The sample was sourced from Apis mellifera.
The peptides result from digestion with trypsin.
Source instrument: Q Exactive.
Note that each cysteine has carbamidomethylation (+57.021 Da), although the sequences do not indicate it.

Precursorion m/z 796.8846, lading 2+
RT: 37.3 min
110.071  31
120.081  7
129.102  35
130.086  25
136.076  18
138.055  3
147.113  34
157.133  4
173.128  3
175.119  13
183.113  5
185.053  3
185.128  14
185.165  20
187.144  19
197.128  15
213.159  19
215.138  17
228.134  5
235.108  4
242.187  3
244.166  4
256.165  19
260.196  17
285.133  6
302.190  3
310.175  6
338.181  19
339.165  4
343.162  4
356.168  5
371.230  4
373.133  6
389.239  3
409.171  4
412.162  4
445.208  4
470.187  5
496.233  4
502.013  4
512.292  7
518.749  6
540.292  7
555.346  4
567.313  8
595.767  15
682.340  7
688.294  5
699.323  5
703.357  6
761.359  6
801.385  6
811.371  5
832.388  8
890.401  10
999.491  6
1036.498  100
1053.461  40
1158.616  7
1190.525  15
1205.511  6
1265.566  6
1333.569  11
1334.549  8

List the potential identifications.
LAAFHYEENEEIK [very strong, 99%]

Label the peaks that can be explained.
H immonium: 110.071
F immonium: 120.081
y1-H2O: 129.102
y1-NH3: 130.086
Y immonium: 136.076
y1: 147.113
a2: 157.133
b2: 185.128
y2-H2O: 242.187
b3: 256.165
y2: 260.196
int. FH: 285.133
int. AFH: 356.168
y3-H2O: 371.230
int. EEN: 373.133
y3: 389.239
b5: 540.292
y9++: 595.767
b6: 703.357
y6: 761.359
b7: 832.388
y7: 890.401
y8: 1053.461
y9: 1190.525
b11: 1333.569